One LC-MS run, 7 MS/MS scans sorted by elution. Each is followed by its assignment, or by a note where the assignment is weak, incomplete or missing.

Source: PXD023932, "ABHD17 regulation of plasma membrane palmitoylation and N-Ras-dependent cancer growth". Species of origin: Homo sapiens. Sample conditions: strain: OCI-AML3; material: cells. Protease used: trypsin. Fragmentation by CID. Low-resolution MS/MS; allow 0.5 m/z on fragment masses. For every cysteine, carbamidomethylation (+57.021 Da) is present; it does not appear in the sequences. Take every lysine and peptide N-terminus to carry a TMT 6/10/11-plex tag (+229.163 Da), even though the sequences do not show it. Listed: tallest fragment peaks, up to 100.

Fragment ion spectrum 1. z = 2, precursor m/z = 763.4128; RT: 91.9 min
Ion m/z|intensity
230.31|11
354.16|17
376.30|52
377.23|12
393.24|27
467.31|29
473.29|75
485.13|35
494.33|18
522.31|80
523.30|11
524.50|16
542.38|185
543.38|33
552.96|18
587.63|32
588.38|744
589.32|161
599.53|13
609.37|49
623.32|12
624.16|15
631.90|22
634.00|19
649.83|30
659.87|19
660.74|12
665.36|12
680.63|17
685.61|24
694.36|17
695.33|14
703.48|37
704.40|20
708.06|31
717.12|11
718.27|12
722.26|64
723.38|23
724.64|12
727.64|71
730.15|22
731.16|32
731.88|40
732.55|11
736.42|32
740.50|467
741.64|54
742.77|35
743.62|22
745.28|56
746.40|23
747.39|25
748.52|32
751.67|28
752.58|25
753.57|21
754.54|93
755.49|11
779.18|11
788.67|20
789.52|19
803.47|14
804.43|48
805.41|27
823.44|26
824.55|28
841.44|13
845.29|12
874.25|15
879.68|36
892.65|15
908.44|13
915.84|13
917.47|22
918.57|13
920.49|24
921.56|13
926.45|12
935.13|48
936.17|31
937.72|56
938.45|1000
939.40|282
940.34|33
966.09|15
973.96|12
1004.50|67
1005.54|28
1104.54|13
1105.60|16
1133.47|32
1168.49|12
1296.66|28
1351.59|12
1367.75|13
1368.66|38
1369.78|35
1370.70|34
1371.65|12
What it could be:
1. YESLTDPS(+27.99)K [90%]
Fragment assignments: 376.30 = y1, 377.23 = y1 iso1, 393.24 = b1, 473.29 = y2-H2O, 522.31 = b2, 523.30 = b2 iso1, 588.38 = y3, 589.32 = y3 iso1, 609.37 = b3, 703.48 = y4, 754.54 = precursor-H2O 2+, 804.43 = y5, 823.44 = b5, 917.47 = y6, 918.57 = y6 iso1, 920.49 = b6-H2O, 921.56 = b6-H2O iso1, 938.45 = b6, 939.40 = b6 iso1, 1004.50 = y7, 1005.54 = y7 iso1

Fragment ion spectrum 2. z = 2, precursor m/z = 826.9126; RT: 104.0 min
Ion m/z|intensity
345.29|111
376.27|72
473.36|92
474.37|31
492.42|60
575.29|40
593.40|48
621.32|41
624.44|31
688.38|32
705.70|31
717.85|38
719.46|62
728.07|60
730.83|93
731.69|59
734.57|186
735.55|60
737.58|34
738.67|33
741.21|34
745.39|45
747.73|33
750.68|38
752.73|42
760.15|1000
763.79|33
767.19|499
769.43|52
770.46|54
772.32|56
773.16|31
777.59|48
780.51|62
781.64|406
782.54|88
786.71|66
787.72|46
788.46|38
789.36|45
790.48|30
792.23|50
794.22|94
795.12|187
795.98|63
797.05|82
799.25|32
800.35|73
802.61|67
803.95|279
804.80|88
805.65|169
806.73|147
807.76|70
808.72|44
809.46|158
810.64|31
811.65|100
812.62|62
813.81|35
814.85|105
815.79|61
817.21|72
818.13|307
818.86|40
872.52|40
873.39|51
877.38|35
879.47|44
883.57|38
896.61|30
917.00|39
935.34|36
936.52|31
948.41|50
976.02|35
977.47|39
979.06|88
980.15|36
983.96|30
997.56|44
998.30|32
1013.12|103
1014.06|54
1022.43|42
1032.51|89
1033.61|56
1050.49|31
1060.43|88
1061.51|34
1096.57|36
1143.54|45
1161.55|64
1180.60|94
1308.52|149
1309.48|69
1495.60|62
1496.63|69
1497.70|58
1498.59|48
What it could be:
1. DFT(+27.99)PVCTTELGR [40%]
Fragment assignments: 345.29 = y3 or b1, 575.29 = y5, 593.40 = a3, 621.32 = b3, 789.36 = a5, 818.13 = precursor-H2O 2+, 977.47 = b6, 1032.51 = y9, 1033.61 = y9 iso1, 1060.43 = b7-H2O, 1061.51 = b7-H2O iso1, 1143.54 = y10-H2O, 1308.52 = y11 or b9

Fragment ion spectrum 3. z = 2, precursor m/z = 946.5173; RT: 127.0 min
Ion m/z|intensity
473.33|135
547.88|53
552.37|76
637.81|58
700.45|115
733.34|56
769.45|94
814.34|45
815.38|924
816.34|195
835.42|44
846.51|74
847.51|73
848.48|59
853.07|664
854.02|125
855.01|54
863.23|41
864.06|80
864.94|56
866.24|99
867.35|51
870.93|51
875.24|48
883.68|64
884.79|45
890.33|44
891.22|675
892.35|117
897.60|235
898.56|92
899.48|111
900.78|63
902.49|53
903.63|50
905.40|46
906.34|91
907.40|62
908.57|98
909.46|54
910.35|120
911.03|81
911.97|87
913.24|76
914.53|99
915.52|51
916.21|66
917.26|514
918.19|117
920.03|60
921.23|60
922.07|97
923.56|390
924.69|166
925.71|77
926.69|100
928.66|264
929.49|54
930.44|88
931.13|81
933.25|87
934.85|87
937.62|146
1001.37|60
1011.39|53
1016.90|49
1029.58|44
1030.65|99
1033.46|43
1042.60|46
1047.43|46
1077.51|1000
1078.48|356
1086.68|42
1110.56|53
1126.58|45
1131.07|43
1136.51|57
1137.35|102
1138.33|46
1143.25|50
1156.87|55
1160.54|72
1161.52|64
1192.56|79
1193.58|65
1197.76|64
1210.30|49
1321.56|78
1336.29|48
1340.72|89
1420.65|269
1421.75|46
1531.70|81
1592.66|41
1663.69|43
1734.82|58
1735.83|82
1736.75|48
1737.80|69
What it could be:
1. LT(+27.99)VEDPVTVEYITR [40%]
Fragment assignments: 552.37 = y4, 700.45 = b4, 815.38 = b5, 816.34 = b5 iso1, 937.62 = precursor-H2O 2+, 1011.39 = b7, 1077.51 = y9, 1078.48 = y9 iso1, 1192.56 = y10, 1321.56 = y11, 1340.72 = b10, 1420.65 = y12, 1421.75 = y12 iso1, 1531.70 = y13-H2O

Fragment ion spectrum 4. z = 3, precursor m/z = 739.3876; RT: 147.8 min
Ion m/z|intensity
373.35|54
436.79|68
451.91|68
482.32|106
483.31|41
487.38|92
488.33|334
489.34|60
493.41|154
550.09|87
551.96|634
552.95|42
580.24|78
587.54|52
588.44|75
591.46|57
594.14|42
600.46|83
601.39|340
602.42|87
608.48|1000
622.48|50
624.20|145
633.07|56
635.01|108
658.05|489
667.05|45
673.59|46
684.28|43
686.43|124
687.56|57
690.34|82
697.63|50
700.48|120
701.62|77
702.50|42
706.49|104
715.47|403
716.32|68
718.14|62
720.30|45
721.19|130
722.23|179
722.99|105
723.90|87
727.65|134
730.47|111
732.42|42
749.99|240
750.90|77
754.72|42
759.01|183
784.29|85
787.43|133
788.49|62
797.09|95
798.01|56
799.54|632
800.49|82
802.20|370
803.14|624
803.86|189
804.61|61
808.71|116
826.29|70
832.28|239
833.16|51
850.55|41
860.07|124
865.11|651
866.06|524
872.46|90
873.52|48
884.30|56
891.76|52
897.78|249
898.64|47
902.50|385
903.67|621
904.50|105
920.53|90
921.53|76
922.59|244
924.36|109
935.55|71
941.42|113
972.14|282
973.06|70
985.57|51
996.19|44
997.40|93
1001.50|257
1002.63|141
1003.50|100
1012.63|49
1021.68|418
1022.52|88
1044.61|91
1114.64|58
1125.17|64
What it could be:
1. GHYT(+27.99)EGAELVDSVLDVVR [85%]
Fragment assignments: 373.35 = y3, 487.38 = b7 2+, 488.33 = y4, 489.34 = y4 iso1, 551.96 = b8 2+, 601.39 = y5, 602.42 = y5 iso1, 608.48 = b9 2+, 622.48 = y11 2+, 658.05 = y12 2+ or b10 2+, 686.43 = y13 2+, 700.48 = y6, 706.49 = b11-H2O 2+, 715.47 = b11 2+, 749.99 = b12-H2O 2+, 759.01 = b12 2+, 787.43 = y7, 788.49 = y7 iso1, 799.54 = b13-H2O 2+, 808.71 = b13 2+, 865.11 = b14 2+, 902.50 = y8, 922.59 = b15 2+, 972.14 = b16 2+, 1001.50 = y9, 1002.63 = y9 iso1, 1021.68 = b17 2+, 1114.64 = y10

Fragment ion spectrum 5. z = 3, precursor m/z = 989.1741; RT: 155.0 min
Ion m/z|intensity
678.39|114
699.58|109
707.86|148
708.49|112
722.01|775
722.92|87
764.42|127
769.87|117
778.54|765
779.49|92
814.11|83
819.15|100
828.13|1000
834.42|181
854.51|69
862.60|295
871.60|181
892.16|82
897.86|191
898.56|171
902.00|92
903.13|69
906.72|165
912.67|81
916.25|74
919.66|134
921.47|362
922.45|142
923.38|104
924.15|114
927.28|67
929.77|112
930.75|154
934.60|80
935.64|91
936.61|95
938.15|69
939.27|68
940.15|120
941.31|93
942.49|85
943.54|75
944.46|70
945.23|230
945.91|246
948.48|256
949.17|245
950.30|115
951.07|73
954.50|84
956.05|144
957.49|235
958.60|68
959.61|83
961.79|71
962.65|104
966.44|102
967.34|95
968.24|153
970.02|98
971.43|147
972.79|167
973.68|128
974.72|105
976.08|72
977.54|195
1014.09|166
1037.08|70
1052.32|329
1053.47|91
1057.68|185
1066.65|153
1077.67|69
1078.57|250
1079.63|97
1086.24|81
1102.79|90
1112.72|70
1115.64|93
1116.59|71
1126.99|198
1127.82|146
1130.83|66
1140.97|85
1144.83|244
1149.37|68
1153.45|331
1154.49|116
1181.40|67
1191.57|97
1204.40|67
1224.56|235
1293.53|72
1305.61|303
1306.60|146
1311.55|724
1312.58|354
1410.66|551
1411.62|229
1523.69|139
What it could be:
1. LTTPTYGDLNHLVSATMSGVT(+27.99)TCLR [45%]
2. LTTPTYGDLNHLVSATMSGVTT(+27.99)CLR [45%]
The site of the modification is ambiguous.
Fragment assignments for the first candidate: 678.39 = y5, 722.01 = b11 2+, 778.54 = b12 2+, 828.13 = b13 2+, 834.42 = y7, 871.60 = b14 2+, 921.47 = y8, 922.45 = y8 iso1, 957.49 = b16 2+, 1052.32 = y9, 1053.47 = y9 iso1, 1066.65 = b18 2+, 1078.57 = b8, 1079.63 = b8 iso1, 1144.83 = b20 2+, 1153.45 = y10, 1154.49 = y10 iso1, 1191.57 = b9, 1224.56 = y11, 1293.53 = y12-H2O, 1305.61 = b10, 1306.60 = b10 iso1, 1311.55 = y12, 1312.58 = y12 iso1, 1410.66 = y13, 1411.62 = y13 iso1, 1523.69 = y14

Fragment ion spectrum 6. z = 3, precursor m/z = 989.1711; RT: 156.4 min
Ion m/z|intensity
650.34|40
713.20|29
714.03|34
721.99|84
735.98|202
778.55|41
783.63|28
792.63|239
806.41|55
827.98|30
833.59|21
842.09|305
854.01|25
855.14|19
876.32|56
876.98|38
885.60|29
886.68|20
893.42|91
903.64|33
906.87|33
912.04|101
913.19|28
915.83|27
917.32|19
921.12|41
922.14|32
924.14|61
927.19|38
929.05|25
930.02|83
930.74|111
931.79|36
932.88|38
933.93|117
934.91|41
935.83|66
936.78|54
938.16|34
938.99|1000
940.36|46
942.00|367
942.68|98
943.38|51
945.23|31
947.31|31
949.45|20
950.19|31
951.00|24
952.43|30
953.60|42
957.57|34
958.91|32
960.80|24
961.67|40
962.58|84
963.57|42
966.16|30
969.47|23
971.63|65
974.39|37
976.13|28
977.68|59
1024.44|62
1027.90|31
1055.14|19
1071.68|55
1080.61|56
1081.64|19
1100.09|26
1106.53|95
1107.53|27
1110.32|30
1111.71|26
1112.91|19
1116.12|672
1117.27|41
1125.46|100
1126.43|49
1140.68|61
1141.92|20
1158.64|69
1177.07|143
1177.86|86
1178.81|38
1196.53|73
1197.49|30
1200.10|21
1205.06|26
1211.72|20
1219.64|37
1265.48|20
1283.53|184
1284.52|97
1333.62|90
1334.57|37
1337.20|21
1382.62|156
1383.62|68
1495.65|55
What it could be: no peptide assigned

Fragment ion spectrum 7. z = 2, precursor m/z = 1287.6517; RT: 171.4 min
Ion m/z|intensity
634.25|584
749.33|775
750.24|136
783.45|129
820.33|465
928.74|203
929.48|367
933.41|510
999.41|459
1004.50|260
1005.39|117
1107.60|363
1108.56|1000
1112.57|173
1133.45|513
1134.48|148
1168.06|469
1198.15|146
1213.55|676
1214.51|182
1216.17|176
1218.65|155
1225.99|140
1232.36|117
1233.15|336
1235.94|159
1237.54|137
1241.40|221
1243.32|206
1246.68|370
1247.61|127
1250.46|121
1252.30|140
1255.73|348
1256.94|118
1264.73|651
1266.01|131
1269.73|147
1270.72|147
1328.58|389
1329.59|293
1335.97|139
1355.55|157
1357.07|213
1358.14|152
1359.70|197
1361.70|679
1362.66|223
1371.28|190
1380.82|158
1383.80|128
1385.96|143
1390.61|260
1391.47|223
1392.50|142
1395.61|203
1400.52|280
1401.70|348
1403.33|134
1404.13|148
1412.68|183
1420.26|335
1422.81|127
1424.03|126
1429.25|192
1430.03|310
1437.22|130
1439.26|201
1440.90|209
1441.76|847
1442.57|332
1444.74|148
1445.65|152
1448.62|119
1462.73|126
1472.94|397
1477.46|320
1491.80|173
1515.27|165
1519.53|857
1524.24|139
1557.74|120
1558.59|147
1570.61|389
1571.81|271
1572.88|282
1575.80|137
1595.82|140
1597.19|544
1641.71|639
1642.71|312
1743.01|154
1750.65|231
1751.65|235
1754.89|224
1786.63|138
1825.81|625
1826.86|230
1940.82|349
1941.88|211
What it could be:
1. AAFDDAIAELDTLSEES(+27.99)YK [80%]
2. AAFDDAIAELDTLS(+27.99)EESYK [10%]
The site of the modification is ambiguous.
Fragment assignments for the first candidate: 634.25 = b4, 749.33 = b5, 750.24 = b5 iso1, 783.45 = y4, 820.33 = b6, 933.41 = b7, 999.41 = y6, 1004.50 = b8, 1005.39 = b8 iso1, 1112.57 = y7, 1133.45 = b9, 1134.48 = b9 iso1, 1213.55 = y8, 1214.51 = y8 iso1, 1246.68 = b10, 1247.61 = b10 iso1, 1328.58 = y9, 1329.59 = y9 iso1, 1361.70 = b11, 1362.66 = b11 iso1, 1441.76 = y10, 1442.57 = y10 iso1, 1444.74 = b12-H2O, 1462.73 = b12, 1557.74 = b13-H2O, 1570.61 = y11, 1571.81 = y11 iso1, 1575.80 = b13, 1641.71 = y12, 1642.71 = y12 iso1, 1754.89 = y13, 1825.81 = y14, 1826.86 = y14 iso1, 1940.82 = y15, 1941.88 = y15 iso1